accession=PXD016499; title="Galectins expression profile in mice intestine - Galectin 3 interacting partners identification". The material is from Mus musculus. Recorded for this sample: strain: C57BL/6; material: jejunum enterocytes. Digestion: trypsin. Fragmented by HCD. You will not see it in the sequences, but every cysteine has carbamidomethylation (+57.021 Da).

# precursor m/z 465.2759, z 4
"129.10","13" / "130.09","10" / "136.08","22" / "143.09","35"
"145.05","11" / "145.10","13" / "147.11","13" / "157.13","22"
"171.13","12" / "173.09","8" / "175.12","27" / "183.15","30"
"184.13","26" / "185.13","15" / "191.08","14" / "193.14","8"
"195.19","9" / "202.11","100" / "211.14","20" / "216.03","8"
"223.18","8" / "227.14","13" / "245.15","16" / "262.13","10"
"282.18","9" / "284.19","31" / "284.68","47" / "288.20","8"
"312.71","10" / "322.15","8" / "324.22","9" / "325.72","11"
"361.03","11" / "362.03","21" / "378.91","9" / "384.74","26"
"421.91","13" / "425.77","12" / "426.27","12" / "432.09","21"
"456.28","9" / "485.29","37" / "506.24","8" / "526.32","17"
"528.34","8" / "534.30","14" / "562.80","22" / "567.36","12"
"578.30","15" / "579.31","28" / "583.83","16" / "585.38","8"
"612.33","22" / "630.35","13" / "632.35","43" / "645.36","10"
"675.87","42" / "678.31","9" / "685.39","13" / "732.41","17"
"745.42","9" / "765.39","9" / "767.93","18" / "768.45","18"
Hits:
1) LPLAISPVARPQGHVFR [99%]
Theoretical neutral mass: 1857.0737 Da
Precursor error: +0.4 ppm
Matched intensity: 22%
Taxon: Mus musculus
Measured neutral mass: 1857.074 Da
Peak labels:
y11++	632.35
y12++	675.87
a2	183.15
y1	175.12
b2	211.14
y14++	767.93
y13++	732.41
y10++	583.83
y9++	534.30
y11+++	421.91
internal-PLA	282.18